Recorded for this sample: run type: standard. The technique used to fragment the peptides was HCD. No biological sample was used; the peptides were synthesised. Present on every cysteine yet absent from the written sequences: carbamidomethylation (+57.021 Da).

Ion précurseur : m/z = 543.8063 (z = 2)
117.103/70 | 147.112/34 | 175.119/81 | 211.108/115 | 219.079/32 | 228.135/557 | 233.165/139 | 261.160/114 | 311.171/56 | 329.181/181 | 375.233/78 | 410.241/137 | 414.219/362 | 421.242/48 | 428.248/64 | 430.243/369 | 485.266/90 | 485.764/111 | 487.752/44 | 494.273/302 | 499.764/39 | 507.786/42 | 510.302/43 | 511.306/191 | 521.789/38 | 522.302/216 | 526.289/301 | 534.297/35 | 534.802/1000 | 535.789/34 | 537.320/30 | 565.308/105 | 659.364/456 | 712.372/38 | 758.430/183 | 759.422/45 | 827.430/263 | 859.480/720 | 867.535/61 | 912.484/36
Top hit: VQTVHFTVR - very strong, 99%
Mods: none
Chemical formula: C49H79N15O13
Mass error: -0.1 ppm
Intensity explained: 72%
Measured neutral mass: 1085.598 Da
Order not fixed by the main ion series: T7-V8
Assigned peaks:
- y1, 175.119
- b2-NH3, 211.108
- b2, 228.135
- b3-H2O, 311.171
- b3, 329.181
- y3, 375.233
- b4-H2O, 410.241
- y7-H2O++, 421.242
- b4, 428.248
- y7++, 430.243
- y8-H2O++, 485.266
- y8-NH3++, 485.764
- y8++, 494.273
- y4, 522.302
- p-H2O++, 534.802
- b5, 565.308
- y5, 659.364
- b6, 712.372
- y6, 758.430
- y7, 859.480
- b8, 912.484